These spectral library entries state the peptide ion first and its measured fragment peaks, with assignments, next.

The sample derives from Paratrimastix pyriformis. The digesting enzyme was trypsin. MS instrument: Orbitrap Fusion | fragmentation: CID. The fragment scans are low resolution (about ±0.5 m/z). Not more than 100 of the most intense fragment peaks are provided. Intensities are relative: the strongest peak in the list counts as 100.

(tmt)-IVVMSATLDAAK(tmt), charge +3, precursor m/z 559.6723
(230.13,1) | (300.71,1) | (330.23,4) | (343.70,2) | (376.31,42) = y1 |
(377.28,13) = y1 isotope | (378.44,2) | (387.01,1) | (406.70,2) | (415.42,2) |
(416.24,2) | (429.03,1) | (432.93,2) | (443.96,2) | (445.59,1) |
(446.23,2) | (447.34,29) = y2 | (448.25,6) = y2 isotope | (449.06,1) | (450.15,2) |
(457.62,4) | (463.19,1) | (466.45,12) = b7²⁺ | (467.35,2) | (468.40,1) |
(472.04,2) | (473.74,1) | (485.66,2) | (488.11,1) | (489.43,6) |
(490.29,4) | (491.48,2) | (492.59,8) | (494.17,5) | (500.51,2) |
(503.93,2) | (506.59,1) | (513.70,21) | (514.42,16) | (515.61,1) |
(518.35,10) = y3 | (519.51,3) = y3 isotope | (520.94,1) | (522.97,18) = b8²⁺ | (525.24,1) |
(529.38,2) | (533.21,1) | (541.94,9) | (543.24,2) | (544.66,3) |
(545.50,2) | (546.61,2) | (547.88,7) | (548.66,5) | (549.35,100) |
(550.79,8) | (551.76,4) | (553.74,21) = parent-H2O³⁺ | (569.51,4) | (571.47,3) |
(580.25,9) = b9²⁺ | (581.00,4) | (586.17,1) | (593.42,1) | (594.57,22) |
(595.54,7) | (597.04,1) | (604.37,2) | (606.56,1) | (607.51,2) |
(615.69,18) | (616.32,32) = b10²⁺ | (619.33,2) | (631.46,1) | (633.31,16) = y4 |
(634.20,3) = y4 isotope | (643.13,3) | (644.02,2) | (647.00,2) | (649.95,2) |
(651.55,72) = b11²⁺ | (652.58,7) | (653.50,3) | (656.02,2) | (659.98,4) |
(672.11,3) | (672.96,1) | (675.92,2) | (687.42,1) | (697.20,3) |
(732.41,1) | (738.10,2) | (742.35,1) | (746.17,1) | (760.16,1) |
(768.31,2) | (830.54,2) | (913.53,2) = b7-H2O | (931.52,1) | (932.44,2)
Confidence: very high